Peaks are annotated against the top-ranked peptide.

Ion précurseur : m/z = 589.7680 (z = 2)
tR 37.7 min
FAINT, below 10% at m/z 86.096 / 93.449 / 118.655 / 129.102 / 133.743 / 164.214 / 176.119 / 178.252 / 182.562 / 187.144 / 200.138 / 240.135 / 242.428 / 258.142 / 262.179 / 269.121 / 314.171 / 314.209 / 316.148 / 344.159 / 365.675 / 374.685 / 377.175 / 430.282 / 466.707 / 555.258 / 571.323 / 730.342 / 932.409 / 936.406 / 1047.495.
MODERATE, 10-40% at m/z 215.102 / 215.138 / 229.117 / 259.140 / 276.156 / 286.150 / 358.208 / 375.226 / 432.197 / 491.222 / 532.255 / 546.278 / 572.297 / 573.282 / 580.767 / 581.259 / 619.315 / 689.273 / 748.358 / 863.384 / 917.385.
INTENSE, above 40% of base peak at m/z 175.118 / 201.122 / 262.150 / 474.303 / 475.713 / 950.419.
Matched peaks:
y1 +R	175.12
y2 +S	262.15
y3 +D	377.18
y4 +N	491.22
y5 +K	619.32
y6 +E	748.36
y6++	374.69
y7 +D	863.38
y7++	432.20
y8 +S	950.42
y8++	475.71
y9++ +L	532.26
b2 +N(+0.98)L	229.12
b3 +S	316.15
b8	917.39
y6-H2O	730.34
y6-H2O++	365.68
y8-H2O	932.41
y8-H2O++	466.71
a2	201.12
parent-H2O++	580.77
parent-NH3++	581.26
imm. L/I	86.10
y1 13C	176.12
Assignment: N(+0.98)LSDEKNDSR
Probability correct: 0.99
Molecular formula: C45H75N15O22; Precursor error: +0.3 ppm; Bond coverage: 9 of 9; Neutral mass: 1177.521 Da; Order not fixed by the main ion series: none

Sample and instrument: Proteins were proteolysed with trypsin. Fragmentation was done with HCD.